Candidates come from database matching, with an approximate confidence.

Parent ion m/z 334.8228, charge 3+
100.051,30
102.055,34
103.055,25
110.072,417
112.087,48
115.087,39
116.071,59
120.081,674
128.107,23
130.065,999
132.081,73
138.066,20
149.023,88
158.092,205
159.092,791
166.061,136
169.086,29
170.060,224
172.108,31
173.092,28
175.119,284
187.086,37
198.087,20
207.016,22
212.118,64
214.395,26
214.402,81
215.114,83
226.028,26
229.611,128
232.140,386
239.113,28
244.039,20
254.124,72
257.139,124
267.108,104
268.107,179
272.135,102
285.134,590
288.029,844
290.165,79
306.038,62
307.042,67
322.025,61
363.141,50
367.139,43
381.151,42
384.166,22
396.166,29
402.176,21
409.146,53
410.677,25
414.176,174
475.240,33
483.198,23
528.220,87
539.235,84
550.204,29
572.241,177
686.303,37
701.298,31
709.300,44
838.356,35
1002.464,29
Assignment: FHENWGGR [very strong, 99%]
Elemental formula: C45H59N15O12; Monoisotopic mass: 1001.4468 Da; Mass error: -0.2 ppm; Bonds covered: 5 of 7; From protein: Slr2018 protein (slr2018, P73238); Taxon: Synechocystis sp.; Neutral mass: 1001.447 Da
What each peak is: 102.055 is imm E | 110.072 is imm H | 112.087 is imm R-17 | 120.081 is imm F | 158.092 is y(1)-17 | 159.092 is imm W | 175.119 is y(1) | 215.114 is y(2)-17 | 229.611 is y(4)-17(2+) | 232.140 is y(2) | 239.113 is int HE-28 | 257.139 is a(2) | 267.108 is int HE | 272.135 is y(3)-17 | 285.134 is b(2) | 363.141 is int HEN-18 | 381.151 is int HEN | 396.166 is b(3)-18 | 414.176 is b(3) | 475.240 is y(4) | 528.220 is b(4) | 701.298 is y(6)-17 | 838.356 is y(7)-17

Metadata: The analysed material came from Synechocystis sp. PCC 6803. The sample: strain: PCC 6803 wild type; material: cells; genotype: wild type carrying rhamnose-inducible FLAG-tagged protein plasmid; medium: CD medium, high-density cultivation; time: 24 h after rhamnose induction; extract: anti-FLAG co-immunoprecipitation eluate. For digestion, trypsin was used. Spectrometer: Q Exactive HF. Fragment m/z values are singly charged equivalents where a charge could be assigned, and as recorded otherwise.